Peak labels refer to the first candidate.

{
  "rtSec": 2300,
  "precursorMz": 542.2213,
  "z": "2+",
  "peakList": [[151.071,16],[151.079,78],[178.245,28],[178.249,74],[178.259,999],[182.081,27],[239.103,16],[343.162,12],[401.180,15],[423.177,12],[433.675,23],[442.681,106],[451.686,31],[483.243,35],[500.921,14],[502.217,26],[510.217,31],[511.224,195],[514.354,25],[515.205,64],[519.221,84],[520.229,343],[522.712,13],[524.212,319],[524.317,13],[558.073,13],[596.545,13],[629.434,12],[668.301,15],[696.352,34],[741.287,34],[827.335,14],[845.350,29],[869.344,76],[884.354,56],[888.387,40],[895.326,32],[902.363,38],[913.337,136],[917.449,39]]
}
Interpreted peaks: 182.081 = y1; 239.103 = y2; 511.224 = b4; 845.350 = b7; 423.177 = b7^2; 902.363 = b8; 451.686 = b8^2; 827.335 = b7-H2O; 884.354 = b8-H2O; 442.681 = b8-H2O^2
Proposed sequence: [-17.0265]-QENRKCCGY
Estimated confidence: fairly high
Error: +0.6 ppm | Backbone bonds with an ion: 3 of 8 | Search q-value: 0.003

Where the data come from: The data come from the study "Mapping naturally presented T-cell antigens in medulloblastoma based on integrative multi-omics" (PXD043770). This sample is of Homo sapiens origin. Immunopeptidomics atlas of medulloblastoma: HLA class I and class II peptides were immunoprecipitated from tumors of patients and sequenced by LC-MS/MS to find tumor-associated antigens, compared against a benign immunopeptidome database and integrated with transcriptomic and epigenetic data. Each tumor gives HLA class I and, for some, class II eluates, often with repeated injections. Sample details: material: brain tumor tissue; clinical group: medulloblastoma; extract: HLA class I immunoprecipitation (W6/32). The workflow contained no protease digestion step. Recorded with CID fragmentation (instrument: Orbitrap Fusion Lumos).